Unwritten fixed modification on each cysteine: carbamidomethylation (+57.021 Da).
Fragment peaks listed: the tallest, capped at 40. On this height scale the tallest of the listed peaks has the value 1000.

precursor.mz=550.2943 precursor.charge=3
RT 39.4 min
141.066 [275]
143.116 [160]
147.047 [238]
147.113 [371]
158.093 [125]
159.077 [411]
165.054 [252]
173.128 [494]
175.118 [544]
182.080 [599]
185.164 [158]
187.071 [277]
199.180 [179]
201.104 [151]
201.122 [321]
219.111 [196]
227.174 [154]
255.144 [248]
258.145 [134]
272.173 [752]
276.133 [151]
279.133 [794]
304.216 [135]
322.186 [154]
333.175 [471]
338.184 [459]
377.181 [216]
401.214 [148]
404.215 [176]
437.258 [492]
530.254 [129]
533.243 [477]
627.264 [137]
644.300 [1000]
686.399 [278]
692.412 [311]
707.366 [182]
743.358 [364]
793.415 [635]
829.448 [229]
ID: SIHVIQDLVNEEPR
Probability: 0.99
Formula: C71H117N21O24 | Calculated mass: 1647.8580 Da | Matched intensity: 45% | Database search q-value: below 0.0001 | Protein: Leucine-rich repeat-containing protein 51 (LRRC51, Q96E66) | Location: 22-35 | Protein's organism: Homo sapiens
Matched peaks: y1+ (175.12), y2+ (272.17), y3+ (401.21), y4+ (530.25), y5+ (644.30), y6+ (743.36), b2+ (201.12), b3+ (338.18), b4+ (437.26), b7+ (793.42), y1-NH3+ (158.09), y2-NH3+ (255.14), y5-NH3+ (627.26), a2+ (173.13)

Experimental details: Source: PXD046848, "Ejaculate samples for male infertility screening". Taxon: Homo sapiens. The peptides result from digestion with trypsin. The instrument used was Q Exactive HF.